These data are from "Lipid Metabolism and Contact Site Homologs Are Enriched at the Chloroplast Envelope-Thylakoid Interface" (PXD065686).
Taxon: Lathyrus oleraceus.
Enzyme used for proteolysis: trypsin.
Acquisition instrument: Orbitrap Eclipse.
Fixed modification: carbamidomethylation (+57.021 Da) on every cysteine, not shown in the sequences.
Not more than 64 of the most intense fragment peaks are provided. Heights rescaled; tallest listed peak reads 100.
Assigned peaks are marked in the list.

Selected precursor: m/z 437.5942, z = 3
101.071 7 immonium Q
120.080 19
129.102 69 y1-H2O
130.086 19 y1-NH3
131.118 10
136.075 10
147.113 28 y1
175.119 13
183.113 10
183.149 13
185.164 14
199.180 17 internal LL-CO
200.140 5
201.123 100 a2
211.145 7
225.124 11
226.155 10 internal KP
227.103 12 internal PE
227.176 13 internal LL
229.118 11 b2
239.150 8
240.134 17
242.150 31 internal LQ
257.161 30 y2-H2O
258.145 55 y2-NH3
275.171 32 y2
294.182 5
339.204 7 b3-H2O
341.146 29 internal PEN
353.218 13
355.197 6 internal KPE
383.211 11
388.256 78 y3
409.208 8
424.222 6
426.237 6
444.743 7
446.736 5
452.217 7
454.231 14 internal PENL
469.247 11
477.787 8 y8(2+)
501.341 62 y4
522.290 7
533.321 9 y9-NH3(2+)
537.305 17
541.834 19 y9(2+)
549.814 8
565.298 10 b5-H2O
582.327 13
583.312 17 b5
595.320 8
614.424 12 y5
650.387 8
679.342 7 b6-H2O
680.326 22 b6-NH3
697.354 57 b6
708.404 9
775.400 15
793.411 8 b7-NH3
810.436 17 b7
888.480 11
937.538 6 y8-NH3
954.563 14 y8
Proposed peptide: DLKPENLLLQK
Assignment confidence: very high
Elemental formula: C59H103N15O18
Calculated mass: 1309.7606 Da
Cleavages seen: 8 of 10
Species: Pisum sativum